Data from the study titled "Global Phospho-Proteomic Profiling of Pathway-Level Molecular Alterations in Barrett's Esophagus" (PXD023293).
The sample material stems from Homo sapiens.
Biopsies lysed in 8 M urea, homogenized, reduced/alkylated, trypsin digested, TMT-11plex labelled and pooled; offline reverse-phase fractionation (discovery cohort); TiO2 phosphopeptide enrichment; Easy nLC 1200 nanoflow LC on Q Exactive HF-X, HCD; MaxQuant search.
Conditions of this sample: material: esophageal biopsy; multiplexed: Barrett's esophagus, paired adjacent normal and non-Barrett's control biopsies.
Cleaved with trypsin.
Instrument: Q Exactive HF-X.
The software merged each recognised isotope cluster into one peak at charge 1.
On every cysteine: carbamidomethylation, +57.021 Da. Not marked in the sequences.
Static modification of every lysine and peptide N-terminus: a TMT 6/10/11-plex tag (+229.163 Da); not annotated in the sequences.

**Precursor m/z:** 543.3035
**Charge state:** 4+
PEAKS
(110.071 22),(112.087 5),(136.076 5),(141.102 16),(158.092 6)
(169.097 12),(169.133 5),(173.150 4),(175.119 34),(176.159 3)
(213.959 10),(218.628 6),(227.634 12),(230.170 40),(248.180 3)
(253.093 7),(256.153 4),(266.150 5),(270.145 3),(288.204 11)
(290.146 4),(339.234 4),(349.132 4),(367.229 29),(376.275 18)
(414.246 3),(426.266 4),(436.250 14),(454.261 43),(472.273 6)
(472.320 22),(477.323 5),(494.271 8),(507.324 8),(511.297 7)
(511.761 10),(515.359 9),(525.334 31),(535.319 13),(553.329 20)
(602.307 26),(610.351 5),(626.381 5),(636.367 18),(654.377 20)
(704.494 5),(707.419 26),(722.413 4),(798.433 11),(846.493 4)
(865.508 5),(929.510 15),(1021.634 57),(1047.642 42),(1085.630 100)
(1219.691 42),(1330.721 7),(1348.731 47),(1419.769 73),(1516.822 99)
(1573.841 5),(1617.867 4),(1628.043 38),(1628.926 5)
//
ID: HSVTPAEGDLARPVPPAAR
Est. probability: 99%
Close rivals: none found
PTMs: only the fixed ones
Formula: C92[13C]4H157N28[15N]O28
Calculated monoisotopic mass: 2169.1857 Da
Taxon: Homo sapiens
Measured neutral mass: 2169.185 Da
Stretches of unproven order: G8-D9, L10-R12, P13-V14, P16-A18
Peak assignments:
y15: 1516.822
y14: 1419.769
y13: 1348.731
b2: 454.261
y12: 1219.691
y10: 1047.642
tag ion: 230.170
y1: 175.119
a3: 525.334
b1: 367.229
y7: 707.419
imm. H: 110.071
b4: 654.377
b3: 553.329
b4-H2O: 636.367
internal-PA-CO: 141.102
b2-H2O: 436.250
b3-H2O: 535.319
internal-PA: 169.097
b2++: 227.634
y5-NH3: 494.271
y5: 511.297
y13-H2O: 1330.721
b2-H2O++: 218.628
y1-NH3: 158.092
y12++: 610.351
imm. R-NH3: 112.087
a4: 626.381
internal-PPA: 266.150
a1: 339.234
y16: 1617.867
y8-NH3: 846.493
a2: 426.266
y5++: 256.153
internal-TPA: 270.145
y4: 414.246